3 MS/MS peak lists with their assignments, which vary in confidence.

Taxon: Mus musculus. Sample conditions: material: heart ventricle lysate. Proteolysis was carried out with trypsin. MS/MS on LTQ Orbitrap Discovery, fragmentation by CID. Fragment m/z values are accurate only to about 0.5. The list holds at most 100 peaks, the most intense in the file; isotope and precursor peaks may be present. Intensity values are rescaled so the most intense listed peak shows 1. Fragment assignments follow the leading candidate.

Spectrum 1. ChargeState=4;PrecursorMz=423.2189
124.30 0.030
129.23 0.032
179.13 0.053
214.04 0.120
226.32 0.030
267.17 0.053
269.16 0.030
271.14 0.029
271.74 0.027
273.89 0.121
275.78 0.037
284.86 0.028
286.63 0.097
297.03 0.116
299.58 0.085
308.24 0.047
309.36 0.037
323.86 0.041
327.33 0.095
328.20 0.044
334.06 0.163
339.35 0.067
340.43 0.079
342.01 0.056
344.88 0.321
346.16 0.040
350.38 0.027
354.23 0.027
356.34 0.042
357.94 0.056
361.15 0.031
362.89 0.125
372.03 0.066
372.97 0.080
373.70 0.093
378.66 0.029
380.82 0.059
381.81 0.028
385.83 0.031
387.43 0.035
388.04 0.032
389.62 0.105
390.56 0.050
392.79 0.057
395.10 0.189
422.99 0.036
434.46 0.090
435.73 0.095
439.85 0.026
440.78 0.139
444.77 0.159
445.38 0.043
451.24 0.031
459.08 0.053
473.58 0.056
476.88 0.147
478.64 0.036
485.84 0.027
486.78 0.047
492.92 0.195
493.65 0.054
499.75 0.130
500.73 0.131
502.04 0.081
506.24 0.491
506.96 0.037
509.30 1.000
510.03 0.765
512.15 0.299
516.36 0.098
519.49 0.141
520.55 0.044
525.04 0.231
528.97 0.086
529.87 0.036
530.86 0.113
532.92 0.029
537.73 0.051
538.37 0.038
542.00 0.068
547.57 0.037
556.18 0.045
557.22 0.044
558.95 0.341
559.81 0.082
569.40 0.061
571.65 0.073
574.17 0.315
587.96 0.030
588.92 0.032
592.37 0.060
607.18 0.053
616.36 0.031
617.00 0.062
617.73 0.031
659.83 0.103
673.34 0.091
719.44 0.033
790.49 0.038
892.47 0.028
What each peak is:
* 273.89 = y(4)(2+)
* 444.77 = y(7)(2+) +VNE
* 297.03 = y(7)(3+)
* 509.30 = y(8)(2+) +E
* 558.95 = y(9)(2+) +V
* 659.83 = y(11)(2+) +SD
* 512.15 = y(14)(3+) +GGT
* 214.04 = b(2) +(+57.02)-VG
* 271.14 = b(3) +G
* 574.17 = b(6) +TSD
* 673.34 = b(7) +V
* 506.24 = b(14)(3+)
Ranking:
1) (+57.02)-VGGTSDVEVNEKKDR 70%
Observed mass: 1688.846 Da

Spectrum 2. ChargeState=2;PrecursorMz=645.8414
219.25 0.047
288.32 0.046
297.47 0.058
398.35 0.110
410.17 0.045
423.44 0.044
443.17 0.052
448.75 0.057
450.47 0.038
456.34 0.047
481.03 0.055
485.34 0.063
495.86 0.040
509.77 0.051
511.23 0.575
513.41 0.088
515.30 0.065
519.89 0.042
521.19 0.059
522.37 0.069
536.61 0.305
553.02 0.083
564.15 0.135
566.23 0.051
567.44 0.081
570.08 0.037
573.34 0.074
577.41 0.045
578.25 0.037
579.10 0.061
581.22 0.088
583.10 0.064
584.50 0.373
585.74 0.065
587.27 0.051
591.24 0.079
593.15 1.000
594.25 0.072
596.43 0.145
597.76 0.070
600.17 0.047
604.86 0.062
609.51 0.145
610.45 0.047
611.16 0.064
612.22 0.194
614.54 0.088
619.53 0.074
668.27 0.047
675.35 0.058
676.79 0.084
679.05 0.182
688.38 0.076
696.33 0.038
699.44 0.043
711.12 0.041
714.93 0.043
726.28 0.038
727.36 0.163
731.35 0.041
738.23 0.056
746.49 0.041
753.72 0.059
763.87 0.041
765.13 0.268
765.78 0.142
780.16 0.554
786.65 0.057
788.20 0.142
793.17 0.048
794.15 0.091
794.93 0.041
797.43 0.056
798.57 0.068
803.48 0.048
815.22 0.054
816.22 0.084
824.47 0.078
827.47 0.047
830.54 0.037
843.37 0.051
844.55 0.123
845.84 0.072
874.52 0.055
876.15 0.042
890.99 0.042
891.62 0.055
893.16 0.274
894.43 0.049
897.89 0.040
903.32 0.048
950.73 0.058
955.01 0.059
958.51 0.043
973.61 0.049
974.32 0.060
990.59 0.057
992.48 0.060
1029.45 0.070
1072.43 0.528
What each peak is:
* 564.15 = y(5)
* 679.05 = y(6) +D
* 780.16 = y(7) +T
* 893.16 = y(8) +I
* 398.35 = b(3) +(+57.02)-KIV
* 511.23 = b(4) +I
* 612.22 = b(5) +T
* 727.36 = b(6) +D
* 1072.43 = b(9) +C(+57.02)GQ
* 536.61 = b(9)(2+)
* 593.15 = b(10)(2+) +L
* 974.32 = y(9)-H2O
Ranking:
1) (+57.02)-KIVITDC(+57.02)GQLS 70%
Observed mass: 1289.668 Da

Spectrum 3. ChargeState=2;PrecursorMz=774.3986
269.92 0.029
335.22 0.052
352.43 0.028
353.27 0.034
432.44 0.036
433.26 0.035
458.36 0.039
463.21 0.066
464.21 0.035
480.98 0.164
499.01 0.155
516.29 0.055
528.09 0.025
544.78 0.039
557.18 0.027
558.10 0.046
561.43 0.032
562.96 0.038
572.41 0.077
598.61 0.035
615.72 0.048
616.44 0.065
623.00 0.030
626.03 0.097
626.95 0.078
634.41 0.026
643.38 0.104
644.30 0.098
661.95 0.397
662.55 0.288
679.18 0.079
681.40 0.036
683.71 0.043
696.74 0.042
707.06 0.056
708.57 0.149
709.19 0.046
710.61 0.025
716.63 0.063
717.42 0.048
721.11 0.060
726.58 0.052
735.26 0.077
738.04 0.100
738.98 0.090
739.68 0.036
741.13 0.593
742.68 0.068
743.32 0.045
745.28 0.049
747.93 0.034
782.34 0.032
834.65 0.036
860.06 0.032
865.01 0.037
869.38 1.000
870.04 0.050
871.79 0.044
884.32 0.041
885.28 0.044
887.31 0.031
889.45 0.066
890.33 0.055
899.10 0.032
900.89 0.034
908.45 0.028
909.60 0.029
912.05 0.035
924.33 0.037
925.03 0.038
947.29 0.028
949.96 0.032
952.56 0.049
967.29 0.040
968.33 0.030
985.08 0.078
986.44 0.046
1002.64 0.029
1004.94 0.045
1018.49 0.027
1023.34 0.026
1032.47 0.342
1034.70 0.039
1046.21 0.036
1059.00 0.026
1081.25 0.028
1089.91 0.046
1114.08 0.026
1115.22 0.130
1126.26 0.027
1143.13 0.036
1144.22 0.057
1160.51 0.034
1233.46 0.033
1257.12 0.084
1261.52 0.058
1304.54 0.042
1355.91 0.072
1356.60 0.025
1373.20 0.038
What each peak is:
* 458.36 = y(4)
* 572.41 = y(5) +N
* 643.38 = y(6) +A
* 869.38 = y(8) +PE
* 1032.47 = y(9) +Y
* 1160.51 = y(10) +Q
* 1261.52 = y(11) +T
* 516.29 = b(4)
* 679.18 = b(5) +Y
* 499.01 = b(4)-NH3
* 887.31 = b(7)-H2O
* 1356.60 = b(12)-NH3
Ranking:
1) (+57.02)-QTTQYPEANALVR 65%
Observed mass: 1546.783 Da